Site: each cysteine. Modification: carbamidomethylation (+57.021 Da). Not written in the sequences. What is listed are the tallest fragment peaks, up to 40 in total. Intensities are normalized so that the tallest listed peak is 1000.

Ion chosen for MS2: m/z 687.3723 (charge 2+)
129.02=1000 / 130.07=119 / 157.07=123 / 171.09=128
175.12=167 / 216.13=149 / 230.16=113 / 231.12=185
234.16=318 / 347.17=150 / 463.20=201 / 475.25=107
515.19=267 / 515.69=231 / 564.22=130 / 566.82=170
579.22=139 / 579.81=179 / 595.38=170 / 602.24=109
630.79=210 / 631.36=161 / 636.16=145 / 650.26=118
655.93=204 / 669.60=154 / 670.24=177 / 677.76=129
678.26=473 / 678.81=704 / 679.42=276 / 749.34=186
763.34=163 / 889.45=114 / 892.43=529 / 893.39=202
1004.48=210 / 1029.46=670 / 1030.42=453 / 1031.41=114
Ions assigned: y2+ at 234.16, y3+ at 347.17, y4+ at 475.25, y8+ at 889.45, y9+ at 1004.48, y10++ at 566.82, y11++ at 602.24, y12++ at 630.79, b2+ at 171.09, y1-H2O+ at 129.02, y2-H2O+ at 216.13, parent-H2O++ at 678.81
Assignment: LGAKDNTAQQISK
Probability: 99%
Next best: none found
Modified residues: none; Share of listed intensity explained: 35%; Bond coverage: 8 of 12; Protein match: Serpin B4 (SERPINB4, P48594); Species: Homo sapiens; Observed mass: 1372.730 Da; Cleavage: one end was not made by the enzyme; Stretches of unproven order: N6-Q9, S12-K13

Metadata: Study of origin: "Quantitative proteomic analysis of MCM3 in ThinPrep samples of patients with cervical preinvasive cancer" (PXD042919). In terms of species, the sample is from Homo sapiens. Conditions of this sample: material: cervical cytology cells (ThinPrep liquid-based sample); method: Orbitrap Fusion Lumos, DDA. The protease here was trypsin. Fragment masses are of low resolution, good to about 0.5 m/z.